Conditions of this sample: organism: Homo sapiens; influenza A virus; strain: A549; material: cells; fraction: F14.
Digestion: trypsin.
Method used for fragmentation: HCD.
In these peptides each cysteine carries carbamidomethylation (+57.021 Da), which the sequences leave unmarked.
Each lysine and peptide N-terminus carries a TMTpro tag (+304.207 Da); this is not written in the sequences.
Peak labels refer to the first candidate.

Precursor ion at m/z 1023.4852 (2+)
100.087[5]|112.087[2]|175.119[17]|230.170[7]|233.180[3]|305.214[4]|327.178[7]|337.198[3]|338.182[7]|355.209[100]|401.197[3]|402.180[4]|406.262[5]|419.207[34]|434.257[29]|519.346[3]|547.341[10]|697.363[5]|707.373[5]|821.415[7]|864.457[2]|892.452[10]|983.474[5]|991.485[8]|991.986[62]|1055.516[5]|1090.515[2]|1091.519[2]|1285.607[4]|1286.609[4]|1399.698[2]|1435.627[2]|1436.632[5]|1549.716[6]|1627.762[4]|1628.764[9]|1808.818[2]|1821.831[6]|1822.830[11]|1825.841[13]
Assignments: 355.209 (y3-CH4SO), 419.207 (y3), 434.257 (b1), 175.119 (y1), 547.341 (b2), 892.452 (b5), 991.485 (p-CH4SO^2), 821.415 (b4), 707.373 (b3), 1055.516 (b6), 406.262 (a1), 697.363 (y6-CH4SO), 305.214 (whole tag), 1627.762 (b11), 1286.609 (b8 iso1), 402.180 (y3-NH3), 1285.607 (b8), 519.346 (a2), 401.197 (y3-H2O), 1091.519 (y9-CH4SO iso1), 864.457 (a5), 1435.627 (y12-CH4SO), 1090.515 (y9-CH4SO), 112.087 (immonium R-NH3)
Interpretation: EICNAYTELNDPM[+15.9949]R (0.99)
Precursor error: +1.9 ppm
Share of listed intensity explained: 64%
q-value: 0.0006